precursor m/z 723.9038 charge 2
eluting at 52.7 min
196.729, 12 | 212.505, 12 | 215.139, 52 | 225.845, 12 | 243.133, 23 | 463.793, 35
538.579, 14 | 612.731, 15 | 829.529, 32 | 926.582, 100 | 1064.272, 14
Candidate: EIYDPPLLLFAR, probability 90%
Modified residues: none; Precursor error: +0.8 ppm; Matched intensity: 76%; Precursor neutral mass: 1445.793 Da; Stretches of unproven order: E1-I2, Y3-D4, P6-R12
Identified fragments:
| m/z | ion |
|---|---|
| 215.139 | a2 |
| 243.133 | b2 |
| 463.793 | y8^2 |
| 829.529 | y7 |
| 926.582 | y8 |

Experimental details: The specimen is from Chlorobaculum tepidum TLS. The sample: material: extracellular sulfur globules; time: 20 hours post incubation. Cleaved with trypsin. Fragmentation type: HCD.